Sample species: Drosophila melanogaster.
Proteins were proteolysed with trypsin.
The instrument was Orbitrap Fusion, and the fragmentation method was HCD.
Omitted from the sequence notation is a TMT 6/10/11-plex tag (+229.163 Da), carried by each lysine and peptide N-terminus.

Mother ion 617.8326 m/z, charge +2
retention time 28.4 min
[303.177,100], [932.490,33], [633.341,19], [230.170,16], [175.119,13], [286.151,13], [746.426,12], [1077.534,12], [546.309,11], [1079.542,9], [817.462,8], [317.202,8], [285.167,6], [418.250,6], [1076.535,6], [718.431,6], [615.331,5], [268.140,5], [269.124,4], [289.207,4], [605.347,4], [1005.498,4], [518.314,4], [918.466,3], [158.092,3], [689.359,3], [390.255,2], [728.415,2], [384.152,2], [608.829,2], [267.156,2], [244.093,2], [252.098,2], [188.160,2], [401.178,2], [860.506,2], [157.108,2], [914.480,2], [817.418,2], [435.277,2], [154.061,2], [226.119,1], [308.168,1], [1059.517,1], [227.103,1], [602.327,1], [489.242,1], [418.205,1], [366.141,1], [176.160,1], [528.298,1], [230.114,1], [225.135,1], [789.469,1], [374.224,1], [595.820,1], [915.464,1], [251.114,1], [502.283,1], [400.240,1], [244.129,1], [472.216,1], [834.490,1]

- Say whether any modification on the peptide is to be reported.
  No, there is none to report.

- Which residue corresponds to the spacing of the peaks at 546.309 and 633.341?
  The difference is 87.032, which corresponds to serine (S), residue mass 87.032.

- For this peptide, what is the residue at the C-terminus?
  Arginine, written R.

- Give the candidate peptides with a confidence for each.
  STQSLADQR
Posterior probability: 99%

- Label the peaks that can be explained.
  157.108 → y1-H2O
158.092 → y1-NH3
175.119 → y1
230.114 → int(TQ)
230.170 → tag ion
244.093 → int(DQ)
285.167 → y2-H2O
286.151 → y2-NH3
289.207 → a1
303.177 → y2
317.202 → b1
390.255 → a2
400.240 → b2-H2O
401.178 → y3-NH3
418.205 → y3
418.250 → b2
472.216 → y4-NH3
489.242 → y4
518.314 → a3
528.298 → b3-H2O
546.309 → b3
602.327 → y5
605.347 → a4
608.829 → precursor-H2O^2
615.331 → b4-H2O
633.341 → b4
689.359 → y6
718.431 → a5
728.415 → b5-H2O
746.426 → b5
789.469 → a6
817.418 → y7
817.462 → b6
914.480 → b7-H2O
915.464 → b7-NH3
918.466 → y8
932.490 → b7

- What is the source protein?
  F-actin-capping protein subunit beta (cpb, P48603), residues 245 to 253.